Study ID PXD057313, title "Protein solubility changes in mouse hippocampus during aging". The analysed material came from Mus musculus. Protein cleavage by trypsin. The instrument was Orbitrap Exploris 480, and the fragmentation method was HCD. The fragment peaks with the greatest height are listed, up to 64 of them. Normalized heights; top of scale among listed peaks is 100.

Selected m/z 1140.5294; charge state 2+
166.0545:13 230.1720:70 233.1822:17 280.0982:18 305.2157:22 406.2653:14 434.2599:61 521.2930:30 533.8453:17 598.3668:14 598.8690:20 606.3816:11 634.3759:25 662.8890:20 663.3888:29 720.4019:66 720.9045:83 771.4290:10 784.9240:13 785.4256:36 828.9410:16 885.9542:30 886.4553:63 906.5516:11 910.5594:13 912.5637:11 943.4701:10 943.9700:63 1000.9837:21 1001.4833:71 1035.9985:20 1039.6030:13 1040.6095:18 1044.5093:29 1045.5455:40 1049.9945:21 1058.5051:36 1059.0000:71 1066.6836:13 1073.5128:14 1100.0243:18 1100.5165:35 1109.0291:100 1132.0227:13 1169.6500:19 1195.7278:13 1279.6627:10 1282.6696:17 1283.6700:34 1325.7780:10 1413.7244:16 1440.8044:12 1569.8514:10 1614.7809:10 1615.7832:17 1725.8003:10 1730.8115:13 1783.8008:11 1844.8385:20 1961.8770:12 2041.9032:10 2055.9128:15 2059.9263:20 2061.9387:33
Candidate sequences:
  [+304.2071]-ESLK[+304.2071]EEDESDDDNM[+15.9949] (very strong)
Theoretical neutral mass: 2279.0244 Da
Precursor error: +8.7 ppm
Intensity explained: 32%
Bond coverage: 11 of 13
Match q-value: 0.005
Species: Mus musculus
Precursor neutral mass: 2279.044 Da
Order not shown by the fragments: E6-D7, S9-D10
Annotated peaks: 166.0545 y1 | 280.0982 y2 | 305.2157 tag ion | 406.2653 a1 | 434.2599 b1 | 521.2930 b2 | 606.3816 a3 | 634.3759 b3 | 720.4019 b7²⁺ | 720.9045 b7²⁺+i | 784.9240 b8²⁺ | 885.9542 b10²⁺ | 886.4553 b10²⁺+i | 943.4701 b11²⁺ | 1000.9837 b12²⁺ | 1066.6836 b4 | 1132.0227 precursor-NH3²⁺ | 1195.7278 b5